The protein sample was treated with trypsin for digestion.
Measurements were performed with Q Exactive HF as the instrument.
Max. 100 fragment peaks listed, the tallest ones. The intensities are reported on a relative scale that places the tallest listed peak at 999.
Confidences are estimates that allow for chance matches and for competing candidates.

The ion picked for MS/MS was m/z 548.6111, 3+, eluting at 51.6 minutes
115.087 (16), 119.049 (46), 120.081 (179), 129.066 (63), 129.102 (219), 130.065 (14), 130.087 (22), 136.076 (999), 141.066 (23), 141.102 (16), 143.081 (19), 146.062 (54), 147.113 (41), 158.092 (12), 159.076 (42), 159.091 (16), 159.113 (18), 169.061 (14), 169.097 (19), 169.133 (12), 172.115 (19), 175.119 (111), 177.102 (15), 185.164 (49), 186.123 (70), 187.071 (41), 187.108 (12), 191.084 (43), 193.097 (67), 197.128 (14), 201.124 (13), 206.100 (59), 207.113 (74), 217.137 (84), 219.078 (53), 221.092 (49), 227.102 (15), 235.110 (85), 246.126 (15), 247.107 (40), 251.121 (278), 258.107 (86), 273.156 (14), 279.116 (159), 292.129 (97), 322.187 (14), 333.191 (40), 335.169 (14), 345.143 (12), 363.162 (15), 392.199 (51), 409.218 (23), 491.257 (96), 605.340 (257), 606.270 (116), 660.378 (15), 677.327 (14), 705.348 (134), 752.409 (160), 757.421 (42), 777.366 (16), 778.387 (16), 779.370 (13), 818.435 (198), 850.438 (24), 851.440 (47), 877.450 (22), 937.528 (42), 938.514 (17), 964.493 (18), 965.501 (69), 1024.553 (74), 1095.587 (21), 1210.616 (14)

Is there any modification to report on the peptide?
No, nothing to report.

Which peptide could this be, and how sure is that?
AGYAADASGKFPVSFR, probability 99%

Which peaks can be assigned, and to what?
mz,ion
115.087,AA-CO internal
120.081,F immonium
129.066,b2
136.076,Y immonium
141.066,AS-H2O internal
143.081,AA internal
158.092,y1-NH3
159.076,AS internal
159.113,VS-CO internal
169.097,VS-H2O internal
169.133,PV-CO internal
175.119,y1
186.123,GK internal
187.071,AD internal
187.108,VS internal
193.097,GY-CO internal
197.128,PV internal
207.113,YA-CO internal
221.092,GY internal
235.110,YA internal
258.107,AAD internal
273.156,SGK internal
292.129,b3
322.187,y2
333.191,GKF internal
335.169,a4
363.162,b4
409.218,y3
491.257,y4-NH3
605.340,y5
752.409,y6
778.387,y15-NH3 2+
937.528,y8
1024.553,y9
1095.587,y10
1210.616,y11

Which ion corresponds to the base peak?
What appears at m/z 136.076 is Y immonium, namely the immonium ion of tyrosine.

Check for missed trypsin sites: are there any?
The peptide has 1, after K10.